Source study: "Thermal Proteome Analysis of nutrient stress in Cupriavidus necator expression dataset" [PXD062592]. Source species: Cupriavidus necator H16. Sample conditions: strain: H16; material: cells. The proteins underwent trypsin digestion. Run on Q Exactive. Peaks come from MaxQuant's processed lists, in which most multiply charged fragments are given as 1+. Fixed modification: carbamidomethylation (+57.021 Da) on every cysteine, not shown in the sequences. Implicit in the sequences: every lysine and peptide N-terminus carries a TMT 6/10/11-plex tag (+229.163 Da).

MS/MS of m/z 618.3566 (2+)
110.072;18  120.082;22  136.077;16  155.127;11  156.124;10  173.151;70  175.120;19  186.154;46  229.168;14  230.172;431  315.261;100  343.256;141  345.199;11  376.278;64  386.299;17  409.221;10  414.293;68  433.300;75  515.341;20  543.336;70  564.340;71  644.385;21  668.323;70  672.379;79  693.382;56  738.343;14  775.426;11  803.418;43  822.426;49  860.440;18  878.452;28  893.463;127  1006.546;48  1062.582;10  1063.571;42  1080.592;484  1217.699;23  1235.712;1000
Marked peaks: 376.278 (y1 +K) | 433.300 (y2 +G) | 564.340 (y3 +M) | 693.382 (y4 +E) | 822.426 (y5 +E) | 893.463 (y6 +A) | 343.256 (b1 +L) | 414.293 (b2 +A) | 543.336 (b3 +E) | 672.379 (b4 +E) | 803.418 (b5 +M) | 860.440 (b6 +G) | 315.261 (a1) | 386.299 (a2) | 515.341 (a3) | 644.385 (a4) | 775.426 (a5) | 1235.712 (parent) | 230.172 (cleaved tag)
Match: LAEEMGK
Match probability: 0.99
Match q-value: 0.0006; Protein: ATP synthase subunit beta (atpD, Q0K5M7); Species: Cupriavidus necator; Neutral mass: 1234.699 Da; Stretches of unproven order: none